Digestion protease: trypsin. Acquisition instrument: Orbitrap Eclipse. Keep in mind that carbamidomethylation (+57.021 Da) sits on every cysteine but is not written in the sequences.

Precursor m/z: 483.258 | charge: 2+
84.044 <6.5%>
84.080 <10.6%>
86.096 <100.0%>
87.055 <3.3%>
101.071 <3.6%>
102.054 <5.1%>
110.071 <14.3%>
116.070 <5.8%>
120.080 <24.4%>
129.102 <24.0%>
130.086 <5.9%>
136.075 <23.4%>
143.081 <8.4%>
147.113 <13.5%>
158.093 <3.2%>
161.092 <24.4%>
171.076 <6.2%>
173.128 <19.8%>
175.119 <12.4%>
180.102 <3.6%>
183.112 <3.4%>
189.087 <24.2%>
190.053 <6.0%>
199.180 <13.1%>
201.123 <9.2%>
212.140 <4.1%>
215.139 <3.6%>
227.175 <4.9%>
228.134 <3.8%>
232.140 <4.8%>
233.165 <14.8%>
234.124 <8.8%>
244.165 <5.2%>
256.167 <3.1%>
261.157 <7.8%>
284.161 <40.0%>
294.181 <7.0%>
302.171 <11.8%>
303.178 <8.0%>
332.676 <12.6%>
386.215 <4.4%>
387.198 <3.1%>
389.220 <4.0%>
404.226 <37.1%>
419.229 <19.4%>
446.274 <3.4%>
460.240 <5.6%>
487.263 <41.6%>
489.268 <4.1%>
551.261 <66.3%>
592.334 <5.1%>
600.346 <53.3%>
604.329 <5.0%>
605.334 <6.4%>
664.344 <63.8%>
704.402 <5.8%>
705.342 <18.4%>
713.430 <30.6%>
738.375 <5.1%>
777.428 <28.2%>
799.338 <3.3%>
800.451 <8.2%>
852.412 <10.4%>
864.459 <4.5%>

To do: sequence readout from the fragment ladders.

The uncharged mass of the precursor at m/z 483.258 (2+) is 964.501 Da.

y series, C-terminal residue first, counted from water plus a proton (19.018):
y1 175.119: +156.101 = R
y2 232.140: +57.021 = G
y3 303.178: +71.038 = A
y4 404.226: +101.048 = T
y5 551.261: +147.035 = M(+15.99)
y6 664.344: +113.083 = L/I
y7 777.428: +113.084 = L/I
y8 864.459: +87.031 = S
Last y ion to whole peptide (MH+): 101.05 = T

Stepping through the b ions from the N-terminus, beginning from a proton (1.007):
b2 189.087: +188.080 = tentatively G + M, or S + T, order unknown
b3 302.171: +113.084 = L/I

For the matched peptide, TSLLM(ox)TAGR, the calculated mass is 964.501 Da. Note that the steps do not separate L from I.

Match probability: 0.99
Peak identities: 175.119: y1; 232.140: y2; 303.178: y3; 404.226: y4; 551.261: y5; 664.344: y6; 332.676: y6²⁺; 777.428: y7; 389.220: y7²⁺; 864.459: y8; 189.087: b2; 302.171: b3; 158.093: y1-NH3; 386.215: y4-H2O; 387.198: y4-NH3; 487.263: y5-CH4SO; 600.346: y6-CH4SO; 713.430: y7-CH4SO; 171.076: b2-H2O; 284.161: b3-H2O; 161.092: a2; 173.128: int(SL-CO); 183.112: int(SL-H2O); 199.180: int(LL-CO); 201.123: int(SL); 227.175: int(LL); 86.096: immonium L/I